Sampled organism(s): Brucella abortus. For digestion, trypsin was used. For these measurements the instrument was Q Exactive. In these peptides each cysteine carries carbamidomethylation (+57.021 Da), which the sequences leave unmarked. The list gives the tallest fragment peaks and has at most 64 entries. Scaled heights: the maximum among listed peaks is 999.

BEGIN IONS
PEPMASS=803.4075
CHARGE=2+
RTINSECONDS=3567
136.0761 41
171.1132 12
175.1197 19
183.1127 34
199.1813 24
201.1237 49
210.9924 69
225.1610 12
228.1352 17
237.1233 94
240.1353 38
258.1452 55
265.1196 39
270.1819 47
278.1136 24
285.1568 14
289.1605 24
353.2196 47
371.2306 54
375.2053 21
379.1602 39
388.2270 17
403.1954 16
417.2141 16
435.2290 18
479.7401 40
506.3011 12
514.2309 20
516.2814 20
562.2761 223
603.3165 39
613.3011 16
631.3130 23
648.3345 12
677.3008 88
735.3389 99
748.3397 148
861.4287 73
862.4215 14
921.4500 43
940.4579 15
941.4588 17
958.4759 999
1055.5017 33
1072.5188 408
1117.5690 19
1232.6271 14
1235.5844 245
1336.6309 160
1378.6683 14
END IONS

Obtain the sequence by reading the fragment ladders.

Taking the precursor at m/z 803.4075 with its charge of 2+, we get a neutral mass of 1604.800 Da.

Take water plus a proton (19.018) as the start and read the y series from the C-terminus:
y1 175.1197: +156.1019 = R
y2 289.1605: +114.0408 = N
y4 562.2761: +273.1156 = a gap, perhaps C(+57.02) + L/I, or S + W
y5 677.3008: +115.0247 = D
y6 748.3397: +71.0389 = A
y7 861.4287: +113.0890 = L/I
y8 958.4759: +97.0472 = P
y9 1072.5188: +114.0429 = N
y10 1235.5844: +163.0656 = Y
y11 1336.6309: +101.0465 = T
What is left from the last y ion to MH+: 269.18 = a gap, perhaps L/I + R

Here is the b series, read from the N-terminus and starting from a proton (1.007):
b2 171.1132: +170.1059 = a gap, perhaps A + V, or G + L/I
b3 270.1819: +99.0687 = V
b4 371.2306: +101.0487 = T
b6 648.3345: +277.1039 = a gap, perhaps N + Y

Reading, N- to C-terminus: [gap 170.1059]VTYNPLAD[gap 273.1156]NR (unresolved stretches are given as masses). Mass does not tell L from I, so L stands for either.

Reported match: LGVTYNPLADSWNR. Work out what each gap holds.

170.1059 = LG (calculated 170.106)
273.1156 = SW (calculated 273.111)
Whole peptide: calculated 1604.795 Da, measured 1604.800.

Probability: 99%
Ion assignments:
136.0761,Y immonium
171.1132,b2+
175.1197,y1+
183.1127,internal-VT-H2O
201.1237,internal-VT
237.1233,internal-TY-CO
240.1353,internal-GVT-H2O
258.1452,internal-GVT
265.1196,internal-TY
270.1819,b3+
278.1136,internal-YN
289.1605,y2+
353.2196,b4-H2O+
371.2306,b4+
379.1602,internal-TYN
479.7401,y8++
516.2814,b5-H2O+
562.2761,y4+
631.3130,b6-NH3+
648.3345,b6+
677.3008,y5+
748.3397,y6+
861.4287,y7+
940.4579,y8-H2O+
941.4588,y8-NH3+
958.4759,y8+
1055.5017,y9-NH3+
1072.5188,y9+
1235.5844,y10+
1336.6309,y11+